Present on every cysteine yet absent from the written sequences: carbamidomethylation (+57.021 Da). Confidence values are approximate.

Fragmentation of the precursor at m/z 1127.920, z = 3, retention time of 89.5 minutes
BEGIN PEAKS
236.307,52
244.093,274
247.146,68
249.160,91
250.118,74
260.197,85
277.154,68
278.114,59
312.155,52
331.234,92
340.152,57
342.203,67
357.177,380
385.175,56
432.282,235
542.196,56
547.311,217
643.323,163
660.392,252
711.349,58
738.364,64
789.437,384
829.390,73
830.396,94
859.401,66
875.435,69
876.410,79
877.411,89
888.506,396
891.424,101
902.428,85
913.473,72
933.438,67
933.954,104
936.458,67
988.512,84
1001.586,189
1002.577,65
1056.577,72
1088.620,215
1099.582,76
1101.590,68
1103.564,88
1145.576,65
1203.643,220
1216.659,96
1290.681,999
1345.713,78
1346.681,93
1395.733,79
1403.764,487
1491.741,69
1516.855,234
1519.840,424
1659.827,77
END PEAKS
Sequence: INEMTSSLVKLENENYLISDSLVELDTALK
Probability correct: 0.99
Modifications: none
Formula: C147H245N35O53S
Calculated monoisotopic mass: 3380.7273 Da
Share of listed intensity explained: 68%
Backbone bonds with an ion: 18 of 29
Precursor neutral mass: 3380.738 Da
Order taken from the database: I1-E3, M4-L8, V9-K10, N13-Y16, L29-K30
Interpreted peaks:
mz,ion
244.093,int NE
249.160,int YL-CO
250.118,int NY-CO
260.197,y_2
277.154,int YL
278.114,int NY
331.234,y_3
340.152,b_3-NH3
342.203,int LVE
357.177,b_3
432.282,y_4
547.311,y_5
660.392,y_6
789.437,y_7
876.410,b_8
888.506,y_8
933.438,b_16^2
1001.586,y_9
1088.620,y_10
1103.564,b_10
1203.643,y_11
1216.659,b_11
1290.681,y_12
1345.713,b_12
1403.764,y_13
1516.855,y_14

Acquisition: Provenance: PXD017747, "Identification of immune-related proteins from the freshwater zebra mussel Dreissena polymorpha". Taxonomy: Dreissena polymorpha. Digestion was done with trypsin. Instrument: Q Exactive HF.